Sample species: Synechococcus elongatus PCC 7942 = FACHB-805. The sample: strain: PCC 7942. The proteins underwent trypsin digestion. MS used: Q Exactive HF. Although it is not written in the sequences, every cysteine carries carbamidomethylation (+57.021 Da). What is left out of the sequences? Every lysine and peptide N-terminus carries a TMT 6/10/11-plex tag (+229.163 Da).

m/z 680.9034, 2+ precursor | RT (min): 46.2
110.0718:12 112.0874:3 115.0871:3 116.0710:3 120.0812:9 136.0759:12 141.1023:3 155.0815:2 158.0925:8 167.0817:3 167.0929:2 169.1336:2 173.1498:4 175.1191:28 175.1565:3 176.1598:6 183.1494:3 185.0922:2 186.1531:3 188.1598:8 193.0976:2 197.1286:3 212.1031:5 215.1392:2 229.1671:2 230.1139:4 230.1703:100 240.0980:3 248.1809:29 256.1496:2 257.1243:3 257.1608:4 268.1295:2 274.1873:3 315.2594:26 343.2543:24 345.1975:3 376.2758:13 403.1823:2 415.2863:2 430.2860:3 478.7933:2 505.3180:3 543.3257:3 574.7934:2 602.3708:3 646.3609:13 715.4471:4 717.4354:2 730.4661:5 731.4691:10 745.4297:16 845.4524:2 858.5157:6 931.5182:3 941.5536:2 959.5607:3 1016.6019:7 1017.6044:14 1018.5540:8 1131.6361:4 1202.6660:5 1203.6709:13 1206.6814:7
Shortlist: {"LSSEVITQVR": "99%"}
PTMs: only the fixed ones; Monoisotopic mass: 1359.7925 Da; Mass error: -0.2 ppm; Share of listed intensity explained: 52%; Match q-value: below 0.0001
Marked peaks: immonium R-NH3 112.0874, y1-NH3 158.0925, y1 175.1191, whole tag 230.1703, y2-NH3 257.1608, y2 274.1873, a1 315.2594, b1 343.2543, internal SSEV 403.1823, b2 430.2860, b4 646.3609, y6 715.4471, a5 717.4354, b5 745.4297, b6 858.5157, y8 931.5182, b7-H2O 941.5536, b7 959.5607, y9 1018.5540